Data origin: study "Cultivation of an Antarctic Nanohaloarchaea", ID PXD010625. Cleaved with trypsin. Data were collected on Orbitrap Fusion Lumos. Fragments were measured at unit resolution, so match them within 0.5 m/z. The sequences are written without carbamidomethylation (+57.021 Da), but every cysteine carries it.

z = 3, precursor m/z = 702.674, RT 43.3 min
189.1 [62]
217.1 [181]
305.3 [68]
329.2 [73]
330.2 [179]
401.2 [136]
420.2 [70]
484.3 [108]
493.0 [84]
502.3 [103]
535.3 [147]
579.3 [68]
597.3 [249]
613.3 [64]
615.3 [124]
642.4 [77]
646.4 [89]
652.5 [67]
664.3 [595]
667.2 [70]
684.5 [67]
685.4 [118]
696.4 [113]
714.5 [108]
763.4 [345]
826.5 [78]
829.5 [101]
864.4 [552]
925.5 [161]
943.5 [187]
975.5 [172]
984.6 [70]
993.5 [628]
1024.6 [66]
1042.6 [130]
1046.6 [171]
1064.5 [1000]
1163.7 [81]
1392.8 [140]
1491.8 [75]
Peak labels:
189.1: a2
217.1: b2
305.3: y3
330.2: b3
401.2: b4
420.2: y4
484.3: b5-H2O
502.3: b5
535.3: y5
597.3: b6-H2O
615.3: b6
646.4: y6-H2O
664.3: y6
696.4: b7-H2O
714.5: b7
763.4: y7
829.5: b8
864.4: y8
925.5: b9-H2O
943.5: b9
975.5: y9-H2O
993.5: y9
1024.6: b10-H2O
1042.6: b10
1046.6: y10-H2O
1064.5: y10
1163.7: y11
1392.8: y13
1491.8: y14
Ranking:
1) SELATIVDNVAETVEDDTGK 99%
Mods: none
Monoisotopic mass: 2105.0012 Da
Share of listed intensity explained: 88%
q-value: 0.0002
Precursor neutral mass: 2105.000 Da
Order not fixed by the main ion series: S1-E2, T18-K20